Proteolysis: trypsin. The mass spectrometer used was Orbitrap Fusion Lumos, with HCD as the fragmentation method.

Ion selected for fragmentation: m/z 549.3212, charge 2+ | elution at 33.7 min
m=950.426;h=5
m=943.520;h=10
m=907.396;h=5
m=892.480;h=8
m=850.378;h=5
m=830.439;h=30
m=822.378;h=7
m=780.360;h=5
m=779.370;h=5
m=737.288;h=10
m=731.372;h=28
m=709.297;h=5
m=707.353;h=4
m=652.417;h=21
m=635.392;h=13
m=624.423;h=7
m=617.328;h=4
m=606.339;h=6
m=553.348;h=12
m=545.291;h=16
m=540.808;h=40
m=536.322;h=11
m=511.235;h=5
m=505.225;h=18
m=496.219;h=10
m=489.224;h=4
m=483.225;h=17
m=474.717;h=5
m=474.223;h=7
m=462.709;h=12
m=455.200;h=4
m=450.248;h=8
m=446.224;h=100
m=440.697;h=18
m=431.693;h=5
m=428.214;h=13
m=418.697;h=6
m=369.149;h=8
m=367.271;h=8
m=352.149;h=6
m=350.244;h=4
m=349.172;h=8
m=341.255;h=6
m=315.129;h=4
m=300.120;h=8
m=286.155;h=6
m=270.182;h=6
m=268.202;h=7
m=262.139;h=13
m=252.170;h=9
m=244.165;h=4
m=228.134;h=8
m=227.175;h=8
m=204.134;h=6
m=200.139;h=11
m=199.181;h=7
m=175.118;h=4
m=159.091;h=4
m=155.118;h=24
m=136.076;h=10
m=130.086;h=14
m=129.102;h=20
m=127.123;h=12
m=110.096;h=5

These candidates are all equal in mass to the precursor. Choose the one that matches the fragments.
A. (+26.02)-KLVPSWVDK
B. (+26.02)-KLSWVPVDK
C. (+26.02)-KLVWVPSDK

C = (+26.02)-KLVWVPSDK. In terms of matched b and y ions, the counts are 7 for A, 5 for B and 12 for C.

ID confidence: 90%
Peak assignments: 446.224 is y(4) | 540.808 is precursor-NH3^2 | 830.439 is y(7) | 731.372 is y(6) | 155.118 is b(1) | 652.417 is b(5) | 129.102 is y(1)-H2O | 545.291 is y(5) | 130.086 is y(1)-NH3 | 428.214 is y(4)-H2O | 262.139 is y(2) | 635.392 is b(5)-NH3 | 127.123 is a(1) | 553.348 is b(4) | 536.322 is b(4)-NH3 | 943.520 is y(8) | 349.172 is y(3) | 300.120 is int PSD | 367.271 is b(3) | 268.202 is b(2) | 624.423 is a(5) | 286.155 is int VW | 350.244 is b(3)-NH3 | 159.091 is imm W